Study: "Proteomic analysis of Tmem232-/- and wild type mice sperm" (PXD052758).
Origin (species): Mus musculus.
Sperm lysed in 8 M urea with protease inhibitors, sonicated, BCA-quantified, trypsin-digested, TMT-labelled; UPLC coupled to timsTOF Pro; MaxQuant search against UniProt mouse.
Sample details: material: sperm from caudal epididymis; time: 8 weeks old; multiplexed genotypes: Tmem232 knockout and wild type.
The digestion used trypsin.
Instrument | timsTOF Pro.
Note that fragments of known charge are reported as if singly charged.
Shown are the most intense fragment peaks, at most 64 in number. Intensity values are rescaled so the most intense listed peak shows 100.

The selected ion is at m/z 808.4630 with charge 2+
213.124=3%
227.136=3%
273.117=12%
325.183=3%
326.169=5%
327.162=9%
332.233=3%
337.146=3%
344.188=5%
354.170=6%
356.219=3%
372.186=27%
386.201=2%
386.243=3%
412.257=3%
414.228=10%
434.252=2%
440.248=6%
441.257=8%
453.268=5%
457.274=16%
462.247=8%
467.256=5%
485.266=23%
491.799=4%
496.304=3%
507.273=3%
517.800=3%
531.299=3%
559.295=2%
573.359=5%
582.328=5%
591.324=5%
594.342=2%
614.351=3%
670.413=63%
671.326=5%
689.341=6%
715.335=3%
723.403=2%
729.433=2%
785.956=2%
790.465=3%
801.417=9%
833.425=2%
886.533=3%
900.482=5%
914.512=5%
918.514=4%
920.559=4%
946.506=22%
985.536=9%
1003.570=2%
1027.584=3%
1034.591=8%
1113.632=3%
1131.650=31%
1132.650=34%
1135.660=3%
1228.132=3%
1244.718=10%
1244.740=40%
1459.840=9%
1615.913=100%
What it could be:
* ASGGVLPNIHPELLAK - 98%
Modified residues: none | Elemental formula: C73H122N20O21 | Theoretical neutral mass: 1614.9093 Da | Explained intensity: 71% | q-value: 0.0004 | Source protein: Core histone macro-H2A.1 (Macroh2a1, Q9QZQ8) | Location: 101-116 | Neutral mass: 1614.911 Da | Order not fixed by the main ion series: A1-S2, I9-H10, E12-K16
Interpreted peaks: y5 = 573.36, y6 = 670.41, y8 = 920.56, y9 = 1034.59, y9(2+) = 517.80, y10 = 1131.65, y11 = 1244.74, y14(2+) = 729.43, b4 = 273.12, b5 = 372.19, b6 = 485.27, b7 = 582.33, b10 = 946.51, y10-18 = 1113.63, y11-17(2+) = 614.35, b5-18 = 354.17, b6-18 = 467.26, a6 = 457.27, a10 = 918.51, prec = 1615.91, int ELL = 356.22, int PELL = 453.27, int PNIH = 462.25, int PNIHP = 559.30, y10 M+1 = 1132.65